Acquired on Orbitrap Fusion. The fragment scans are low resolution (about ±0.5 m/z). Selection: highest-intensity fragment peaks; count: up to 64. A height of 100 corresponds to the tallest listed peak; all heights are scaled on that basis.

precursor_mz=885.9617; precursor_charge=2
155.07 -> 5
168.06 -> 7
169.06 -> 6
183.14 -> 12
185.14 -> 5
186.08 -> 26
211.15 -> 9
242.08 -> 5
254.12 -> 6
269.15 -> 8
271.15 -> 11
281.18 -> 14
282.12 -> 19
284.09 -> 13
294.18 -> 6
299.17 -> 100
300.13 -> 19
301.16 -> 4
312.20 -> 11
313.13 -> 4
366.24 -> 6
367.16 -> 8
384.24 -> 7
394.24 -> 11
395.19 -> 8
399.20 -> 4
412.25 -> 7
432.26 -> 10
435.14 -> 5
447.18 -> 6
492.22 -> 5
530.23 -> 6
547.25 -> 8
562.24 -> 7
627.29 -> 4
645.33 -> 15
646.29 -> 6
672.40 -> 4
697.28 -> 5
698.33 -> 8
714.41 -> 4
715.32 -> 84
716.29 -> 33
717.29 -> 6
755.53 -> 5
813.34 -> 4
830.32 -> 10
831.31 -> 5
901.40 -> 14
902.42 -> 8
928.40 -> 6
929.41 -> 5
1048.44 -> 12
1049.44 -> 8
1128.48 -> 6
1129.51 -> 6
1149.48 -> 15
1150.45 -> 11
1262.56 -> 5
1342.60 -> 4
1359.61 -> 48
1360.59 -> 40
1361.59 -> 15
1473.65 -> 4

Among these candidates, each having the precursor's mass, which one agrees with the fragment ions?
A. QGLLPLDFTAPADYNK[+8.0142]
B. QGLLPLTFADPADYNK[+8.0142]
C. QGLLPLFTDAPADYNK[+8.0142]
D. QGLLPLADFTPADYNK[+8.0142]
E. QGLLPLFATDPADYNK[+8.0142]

The answer is QGLLPLTFADPADYNK[+8.0142], option B.

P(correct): 0.99
Marked peaks: y_1 155.07, y_2 269.15, y_3 432.26, y_4 547.25, y_6 715.32, y_7 830.32, y_8 901.40, y_9 1048.44, y_10 1149.48, y_11 1262.56, y_12 1359.61, b_2 186.08, b_3 299.17, b_4 412.25, y_4-NH3 530.23, y_6-H2O 697.28, y_6-NH3 698.33, y_7-NH3 813.34, y_12-NH3 1342.60, b_2-H2O 168.06, b_3-H2O 281.18, b_3-NH3 282.12, b_4-H2O 394.24, b_5-NH3 492.22, a_3 271.15, a_4 384.24, y_6 13C 716.29, y_7 13C 831.31, y_8 13C 902.42, y_9 13C 1049.44, y_10 13C 1150.45, y_12 13C 1360.59